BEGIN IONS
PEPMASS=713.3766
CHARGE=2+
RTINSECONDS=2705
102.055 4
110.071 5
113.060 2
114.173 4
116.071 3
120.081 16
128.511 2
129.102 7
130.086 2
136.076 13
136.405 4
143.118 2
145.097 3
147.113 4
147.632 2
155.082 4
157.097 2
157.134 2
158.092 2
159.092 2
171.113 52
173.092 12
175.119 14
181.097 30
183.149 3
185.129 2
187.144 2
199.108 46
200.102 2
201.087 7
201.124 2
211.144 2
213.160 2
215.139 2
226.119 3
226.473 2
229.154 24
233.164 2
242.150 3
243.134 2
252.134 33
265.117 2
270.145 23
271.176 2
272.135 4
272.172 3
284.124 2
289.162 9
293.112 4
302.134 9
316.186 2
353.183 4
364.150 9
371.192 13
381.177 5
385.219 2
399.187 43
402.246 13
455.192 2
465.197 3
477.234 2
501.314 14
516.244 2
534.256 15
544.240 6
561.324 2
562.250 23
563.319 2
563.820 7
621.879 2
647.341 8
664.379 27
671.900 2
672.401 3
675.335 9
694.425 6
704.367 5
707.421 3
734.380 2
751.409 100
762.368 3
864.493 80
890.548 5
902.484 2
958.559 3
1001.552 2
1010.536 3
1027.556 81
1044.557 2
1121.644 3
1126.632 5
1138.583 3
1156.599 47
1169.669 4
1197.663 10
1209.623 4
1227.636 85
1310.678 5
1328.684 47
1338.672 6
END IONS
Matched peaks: 175.119 y1; 289.162 y2; 402.246 y3; 501.314 y4; 664.379 y5; 751.409 y6; 864.493 y7; 1027.556 y8; 1156.599 y9; 1227.636 y10; 1328.684 y11; 199.108 b2; 270.145 b3; 399.187 b4; 562.250 b5; 675.335 b6; 762.368 b7; 158.092 y1-NH3; 272.135 y2-NH3; 385.219 y3-NH3; 734.380 y6-NH3; 1010.536 y8-NH3; 1138.583 y9-H2O; 1209.623 y10-H2O; 1310.678 y11-H2O; 181.097 b2-H2O; 252.134 b3-H2O; 381.177 b4-H2O; 544.240 b5-H2O; 171.113 a2; 242.150 a3; 371.192 a4; 534.256 a5; 647.341 a6; 704.367 precursor-H2O 2+; 145.097 internal-TA-CO; 155.082 internal-TA-H2O; 173.092 internal-TA; 201.087 internal-AE; 201.124 internal-LS; 213.160 internal-VL; 265.117 internal-EY-CO; 284.124 internal-TAE-H2O; 293.112 internal-EY; 302.134 internal-TAE; 364.150 internal-AEY; 465.197 internal-TAEY; 477.234 internal-AEYL; 102.055 immonium E; 136.076 immonium Y
Putative IDs:
#1 PTAEYLSYVLNR (90%)
Elemental formula: C65H100N16O20
Calculated mass: 1424.7300 Da
Explained intensity: 83%
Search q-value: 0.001
Species: Streptomyces albidoflavus
Observed mass: 1424.739 Da
Residues whose order the peaks leave open: none

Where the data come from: Proteins were digested with trypsin. Fragmentation was carried out by HCD, with Orbitrap Exploris 480 as the instrument.